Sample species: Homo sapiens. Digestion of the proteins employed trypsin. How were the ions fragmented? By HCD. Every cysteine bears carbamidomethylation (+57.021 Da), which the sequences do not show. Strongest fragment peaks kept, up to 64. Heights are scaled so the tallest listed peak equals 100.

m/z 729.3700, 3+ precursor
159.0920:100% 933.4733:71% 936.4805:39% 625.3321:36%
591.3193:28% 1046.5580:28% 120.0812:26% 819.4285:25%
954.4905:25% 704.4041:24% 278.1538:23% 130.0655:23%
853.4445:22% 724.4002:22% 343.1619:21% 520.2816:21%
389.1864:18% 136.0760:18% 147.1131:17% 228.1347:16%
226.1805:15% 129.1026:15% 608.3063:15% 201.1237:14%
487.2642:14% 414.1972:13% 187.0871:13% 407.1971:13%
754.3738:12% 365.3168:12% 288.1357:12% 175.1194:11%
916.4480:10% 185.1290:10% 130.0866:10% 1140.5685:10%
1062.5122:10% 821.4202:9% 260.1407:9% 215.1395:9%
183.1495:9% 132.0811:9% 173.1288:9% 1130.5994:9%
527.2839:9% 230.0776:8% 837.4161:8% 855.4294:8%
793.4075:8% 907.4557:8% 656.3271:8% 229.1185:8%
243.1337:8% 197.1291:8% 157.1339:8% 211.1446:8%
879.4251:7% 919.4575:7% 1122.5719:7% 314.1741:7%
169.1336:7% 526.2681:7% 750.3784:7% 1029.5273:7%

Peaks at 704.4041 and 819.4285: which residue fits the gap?
Delta = 115.0244; match: aspartate (D) (residue mass 115.0269).

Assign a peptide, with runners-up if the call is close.
VPLSNNVETWLNDLALEMK (confidence 90%)

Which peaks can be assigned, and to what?
y1-H2O 129.1026, y1-NH3 130.0866, y1 147.1131, internal-LA-CO 157.1339, Imm-W 159.0920, a2 169.1336, internal-LS-CO 173.1288, internal-PL-CO 183.1495, internal-LA 185.1290, b2 197.1291, internal-LS 201.1237, internal-PL 211.1446, internal-LE-CO 215.1395, internal-LN 228.1347, internal-VE 229.1185, internal-ND 230.0776, internal-LE 243.1337, internal-TW-CO 260.1407, y2 278.1538, internal-TW 288.1357, internal-ALE 314.1741, internal-NVE 343.1619, y3-H2O 389.1864, y3 407.1971, internal-NDLA 414.1972, y4 520.2816, y5 591.3193, b6-NH3 608.3063, b6 625.3321, y6 704.4041, b7 724.4002, y7 819.4285, b8 853.4445, y8-NH3 916.4480, y8 933.4733, b9-H2O 936.4805, b9 954.4905, y9-NH3 1029.5273, y9 1046.5580, b10 1140.5685

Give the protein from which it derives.
Cytoplasmic dynein 2 heavy chain 1 (DYNC2H1, Q8NCM8), residues 1490 to 1508.